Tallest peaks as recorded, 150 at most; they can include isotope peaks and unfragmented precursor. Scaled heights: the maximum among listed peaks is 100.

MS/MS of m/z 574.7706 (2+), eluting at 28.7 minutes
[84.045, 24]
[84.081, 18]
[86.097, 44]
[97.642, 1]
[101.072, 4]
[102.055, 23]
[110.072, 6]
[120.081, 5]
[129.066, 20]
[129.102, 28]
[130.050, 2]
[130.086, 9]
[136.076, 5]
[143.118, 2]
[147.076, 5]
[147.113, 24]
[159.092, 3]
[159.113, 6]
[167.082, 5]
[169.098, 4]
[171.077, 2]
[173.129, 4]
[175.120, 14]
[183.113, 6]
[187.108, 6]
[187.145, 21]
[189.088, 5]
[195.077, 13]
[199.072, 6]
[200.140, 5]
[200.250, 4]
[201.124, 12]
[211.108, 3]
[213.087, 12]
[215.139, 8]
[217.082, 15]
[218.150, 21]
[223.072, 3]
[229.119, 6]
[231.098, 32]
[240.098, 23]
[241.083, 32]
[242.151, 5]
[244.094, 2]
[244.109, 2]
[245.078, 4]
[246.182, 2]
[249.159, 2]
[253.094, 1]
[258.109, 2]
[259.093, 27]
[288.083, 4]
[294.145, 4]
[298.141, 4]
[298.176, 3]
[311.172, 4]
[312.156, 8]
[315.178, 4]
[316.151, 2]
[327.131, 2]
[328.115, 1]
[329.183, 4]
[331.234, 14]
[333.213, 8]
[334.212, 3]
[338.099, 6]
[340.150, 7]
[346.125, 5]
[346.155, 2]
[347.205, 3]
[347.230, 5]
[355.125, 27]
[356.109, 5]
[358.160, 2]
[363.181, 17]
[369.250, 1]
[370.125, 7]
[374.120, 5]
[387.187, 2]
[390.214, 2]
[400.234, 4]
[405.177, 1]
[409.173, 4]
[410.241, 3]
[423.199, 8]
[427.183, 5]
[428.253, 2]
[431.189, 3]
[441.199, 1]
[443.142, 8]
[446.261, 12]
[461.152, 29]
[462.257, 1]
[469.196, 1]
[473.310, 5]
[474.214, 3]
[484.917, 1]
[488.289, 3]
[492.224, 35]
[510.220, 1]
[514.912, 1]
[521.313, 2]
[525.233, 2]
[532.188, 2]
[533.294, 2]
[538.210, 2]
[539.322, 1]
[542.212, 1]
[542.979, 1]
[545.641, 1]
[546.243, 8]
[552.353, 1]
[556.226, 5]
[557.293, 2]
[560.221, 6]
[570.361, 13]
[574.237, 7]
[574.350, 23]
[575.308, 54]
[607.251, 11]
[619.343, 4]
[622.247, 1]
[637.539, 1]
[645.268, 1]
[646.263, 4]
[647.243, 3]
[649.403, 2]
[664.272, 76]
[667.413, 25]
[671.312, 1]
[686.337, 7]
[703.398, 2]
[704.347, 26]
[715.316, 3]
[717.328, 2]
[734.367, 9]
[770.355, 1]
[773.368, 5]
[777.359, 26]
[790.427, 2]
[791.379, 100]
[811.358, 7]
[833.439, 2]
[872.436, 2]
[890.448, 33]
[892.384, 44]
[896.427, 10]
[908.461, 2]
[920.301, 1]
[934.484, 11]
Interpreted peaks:
y1 147.11
y2 218.15
y3 331.23
y4 446.26
y6 704.35
y7 791.38
y8 890.45
b2 259.09
b3 358.16
y1-H2O 129.10
y1-NH3 130.09
y2-H2O 200.14
y2-NH3 201.12
y4-H2O 428.25
y5-H2O 557.29
y6-H2O 686.34
y7-H2O 773.37
y7-H2O(2+) 387.19
y8-H2O 872.44
b2-H2O 241.08
b3-H2O 340.15
b4-H2O 427.18
b5-H2O 556.23
a1 102.06
a2 231.10
EVS-H2O internal 298.14
EVS internal 316.15
SEE-H2O internal 328.12
SEE internal 346.13
EED-H2O internal 356.11
EED internal 374.12
SEED internal 461.15
immonium E-H2O 84.05
immonium K-NH3 84.08
immonium L/I 86.10
Candidates:
  EEVSEEDIAK (high)
PTMs: none | Formula: C47H77N11O22 | Theoretical neutral mass: 1147.5245 Da | Error: +1.9 ppm | Intensity explained: 41% | Bond coverage: 7 of 9 | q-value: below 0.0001 | Precursor neutral mass: 1147.527 Da | Residues the ladder does not order: none
Another precursor seems to contribute: EQDLGDEGMR, charge 2, m/z 575.25; its peaks: y1 175.12, b2 258.11, y3 363.18, y4 492.22, y5 607.25, y6 664.27, y7 777.36, y8 892.38

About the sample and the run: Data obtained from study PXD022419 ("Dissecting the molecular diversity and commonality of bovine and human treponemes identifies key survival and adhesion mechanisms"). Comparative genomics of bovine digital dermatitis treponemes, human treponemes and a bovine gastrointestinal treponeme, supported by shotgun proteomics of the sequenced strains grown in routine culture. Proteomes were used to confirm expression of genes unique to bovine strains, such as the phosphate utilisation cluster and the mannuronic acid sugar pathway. Protein digestion was performed with trypsin. Instrument = Q Exactive.